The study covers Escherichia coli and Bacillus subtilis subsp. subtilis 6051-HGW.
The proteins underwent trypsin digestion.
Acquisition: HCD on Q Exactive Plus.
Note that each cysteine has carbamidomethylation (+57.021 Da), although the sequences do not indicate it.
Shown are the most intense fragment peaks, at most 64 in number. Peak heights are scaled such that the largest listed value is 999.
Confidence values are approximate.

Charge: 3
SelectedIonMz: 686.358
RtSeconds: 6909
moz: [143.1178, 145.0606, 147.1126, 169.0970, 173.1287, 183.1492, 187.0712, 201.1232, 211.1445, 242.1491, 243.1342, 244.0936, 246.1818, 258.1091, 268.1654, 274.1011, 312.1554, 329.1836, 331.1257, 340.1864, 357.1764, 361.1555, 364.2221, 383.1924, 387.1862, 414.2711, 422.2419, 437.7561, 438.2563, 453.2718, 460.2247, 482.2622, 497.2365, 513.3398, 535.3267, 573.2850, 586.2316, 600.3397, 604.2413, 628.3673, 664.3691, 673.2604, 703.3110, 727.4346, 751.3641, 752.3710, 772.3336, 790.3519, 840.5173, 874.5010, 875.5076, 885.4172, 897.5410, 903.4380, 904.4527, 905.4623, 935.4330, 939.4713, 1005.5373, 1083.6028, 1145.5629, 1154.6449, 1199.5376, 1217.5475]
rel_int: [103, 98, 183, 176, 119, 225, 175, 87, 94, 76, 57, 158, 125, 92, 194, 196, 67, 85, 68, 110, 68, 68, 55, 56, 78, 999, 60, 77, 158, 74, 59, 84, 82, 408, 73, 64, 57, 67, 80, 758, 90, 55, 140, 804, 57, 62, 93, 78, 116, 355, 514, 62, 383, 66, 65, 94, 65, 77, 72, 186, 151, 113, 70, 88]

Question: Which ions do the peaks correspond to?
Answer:
- y1+ +K, 147.1126
- y2+ +V, 246.1818
- y4+ +PA, 414.2711
- y5+ +V, 513.3398
- y6+ +D, 628.3673
- y7+ +V, 727.4346
- y7++, 364.2221
- y8+ +L, 840.5173
- y9+ +G, 897.5410
- y11+ +GE, 1083.6028
- y12+ +A, 1154.6449
- b3+ +GAD, 244.0936
- b4+ +S, 331.1257
- b6+ +CL, 604.2413
- b7+ +V, 703.3110
- b13+, 1217.5475
- b6-H2O+, 586.2316
- b8-H2O+, 772.3336
- b9-H2O+, 885.4172
- b13-H2O+, 1199.5376
- internal-PA, 169.0970
- internal-SI-CO, 173.1287
- internal-AD, 187.0712
- internal-SI, 201.1232
- internal-IAG, 242.1491
- internal-AGE, 258.1091
- internal-VPA, 268.1654
- internal-DVP, 312.1554
- internal-SIAG, 329.1836
- internal-GEGL, 357.1764
- internal-SCL, 361.1555
- internal-DVPA, 383.1924
- internal-SCLV, 460.2247

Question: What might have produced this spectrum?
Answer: GADSCLVSIAGEGLVDVPAVK - 0.99
Probable co-eluting peptide: SGEIDMTNNSMPIELFQK, 3+, precursor 685.32. Ions: b2+ 145.0606, b4+ 387.1862, y3+ 422.2419, y4+ 535.3267, y5+ 664.3691, y7+ 874.5010